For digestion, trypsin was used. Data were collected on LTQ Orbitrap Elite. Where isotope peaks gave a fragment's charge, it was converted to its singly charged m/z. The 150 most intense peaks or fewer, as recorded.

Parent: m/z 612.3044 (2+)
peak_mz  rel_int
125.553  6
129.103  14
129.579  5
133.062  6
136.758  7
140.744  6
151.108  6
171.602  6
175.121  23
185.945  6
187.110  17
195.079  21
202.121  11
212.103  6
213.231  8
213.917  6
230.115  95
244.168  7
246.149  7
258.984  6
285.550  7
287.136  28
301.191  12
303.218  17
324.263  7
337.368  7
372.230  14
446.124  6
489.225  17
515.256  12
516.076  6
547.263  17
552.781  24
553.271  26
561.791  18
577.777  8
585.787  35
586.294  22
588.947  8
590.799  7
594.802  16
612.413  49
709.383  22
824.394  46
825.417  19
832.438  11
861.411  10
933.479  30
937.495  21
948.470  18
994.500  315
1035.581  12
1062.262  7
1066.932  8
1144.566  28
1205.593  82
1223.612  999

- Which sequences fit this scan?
  TQGLDNYEKR, secure, 99%

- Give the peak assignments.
  1223.612 → precursor
994.500 → y8
230.115 → b2
824.394 → y6
287.136 → b3
553.271 → y9-NH3 2+
552.781 → y9-H2O 2+
175.121 → y1
709.383 → y5
937.495 → y7
561.791 → y9 2+
303.218 → y2
515.256 → b5
202.121 → a2
212.103 → b2-H2O